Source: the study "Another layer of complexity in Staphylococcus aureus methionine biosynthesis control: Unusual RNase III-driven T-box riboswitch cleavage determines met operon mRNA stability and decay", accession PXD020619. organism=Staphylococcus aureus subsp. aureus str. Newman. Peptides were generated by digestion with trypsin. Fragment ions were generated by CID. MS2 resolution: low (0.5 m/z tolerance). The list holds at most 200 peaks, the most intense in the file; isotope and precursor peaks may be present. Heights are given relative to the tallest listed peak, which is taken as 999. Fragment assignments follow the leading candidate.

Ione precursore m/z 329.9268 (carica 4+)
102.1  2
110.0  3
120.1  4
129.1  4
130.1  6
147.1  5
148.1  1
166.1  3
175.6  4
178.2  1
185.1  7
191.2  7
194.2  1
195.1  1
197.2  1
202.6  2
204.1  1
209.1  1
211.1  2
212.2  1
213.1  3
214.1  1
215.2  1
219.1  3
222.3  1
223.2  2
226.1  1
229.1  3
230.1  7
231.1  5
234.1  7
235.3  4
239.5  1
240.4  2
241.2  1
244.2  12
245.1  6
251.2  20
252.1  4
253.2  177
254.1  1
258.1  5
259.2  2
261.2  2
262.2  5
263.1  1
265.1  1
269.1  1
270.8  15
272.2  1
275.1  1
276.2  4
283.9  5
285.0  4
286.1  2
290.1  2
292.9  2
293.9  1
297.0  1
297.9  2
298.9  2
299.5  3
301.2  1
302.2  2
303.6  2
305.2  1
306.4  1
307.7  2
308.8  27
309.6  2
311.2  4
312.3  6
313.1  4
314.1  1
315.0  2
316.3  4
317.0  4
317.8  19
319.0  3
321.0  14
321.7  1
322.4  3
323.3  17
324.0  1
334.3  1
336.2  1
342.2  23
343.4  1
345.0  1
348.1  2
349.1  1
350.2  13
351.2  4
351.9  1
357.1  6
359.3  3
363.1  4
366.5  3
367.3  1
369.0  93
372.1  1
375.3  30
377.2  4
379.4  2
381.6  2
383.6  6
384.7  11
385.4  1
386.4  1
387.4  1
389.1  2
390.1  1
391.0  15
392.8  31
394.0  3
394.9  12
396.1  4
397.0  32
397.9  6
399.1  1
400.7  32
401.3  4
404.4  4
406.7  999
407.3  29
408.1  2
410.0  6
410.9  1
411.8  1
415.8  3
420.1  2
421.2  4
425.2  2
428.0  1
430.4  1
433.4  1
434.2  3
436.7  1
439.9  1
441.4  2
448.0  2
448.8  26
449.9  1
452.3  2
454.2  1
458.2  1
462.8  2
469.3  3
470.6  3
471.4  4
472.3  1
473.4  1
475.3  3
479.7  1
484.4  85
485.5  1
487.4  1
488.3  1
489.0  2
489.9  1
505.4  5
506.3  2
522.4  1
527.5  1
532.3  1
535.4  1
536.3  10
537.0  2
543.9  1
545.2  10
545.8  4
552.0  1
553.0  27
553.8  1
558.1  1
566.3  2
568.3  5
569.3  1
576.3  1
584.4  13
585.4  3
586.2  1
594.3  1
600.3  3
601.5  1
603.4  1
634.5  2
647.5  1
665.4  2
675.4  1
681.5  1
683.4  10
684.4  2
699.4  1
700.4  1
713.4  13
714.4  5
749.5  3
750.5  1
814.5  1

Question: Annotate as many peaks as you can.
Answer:
253.2  y4 2+
375.3  y6 2+
484.4  y8 2+
553.0  y9 2+
369.0  y9 3+
342.2  b6 2+
308.8  y5-H2O 2+
406.7  b7 2+ or y10 3+

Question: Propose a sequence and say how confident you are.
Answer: {"VIHAFDETKEK": "almost certain, 99%"}